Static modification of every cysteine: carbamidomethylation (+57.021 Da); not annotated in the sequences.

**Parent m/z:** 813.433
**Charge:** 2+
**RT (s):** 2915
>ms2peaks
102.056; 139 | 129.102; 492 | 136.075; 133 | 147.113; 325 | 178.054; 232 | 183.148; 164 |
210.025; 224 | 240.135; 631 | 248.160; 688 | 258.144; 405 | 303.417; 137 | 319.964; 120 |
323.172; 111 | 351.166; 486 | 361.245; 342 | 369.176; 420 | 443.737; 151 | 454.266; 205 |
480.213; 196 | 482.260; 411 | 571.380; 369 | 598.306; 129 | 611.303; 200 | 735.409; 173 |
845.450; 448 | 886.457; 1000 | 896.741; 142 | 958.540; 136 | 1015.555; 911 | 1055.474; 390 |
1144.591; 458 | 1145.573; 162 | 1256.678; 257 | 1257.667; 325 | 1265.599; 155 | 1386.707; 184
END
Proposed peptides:
1. (pyro)-QKELEGICNPIITK (99%)
Mods: cyclisation to pyroglutamate on the N-terminus
Theoretical neutral mass: 1624.8494 Da
Explained intensity: 71%
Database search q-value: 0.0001
Stretches of unproven order: Q1-K2, C8-N9, P10-I11
Fragment assignments:
102.056 Imm-E
129.102 y1-H2O
147.113 y1
240.135 b2
248.160 y2
258.144 KE internal
351.166 b3-H2O
361.245 y3
369.176 b3
454.266 a4
482.260 b4
571.380 y5
611.303 b5
845.450 y7
958.540 y8
1015.555 y9
1055.474 b9
1144.591 y10
1257.667 y11
1265.599 b11
1386.707 y12

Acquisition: Proteins were subjected to digestion with trypsin. MS instrument: Q Exactive | fragmentation: HCD.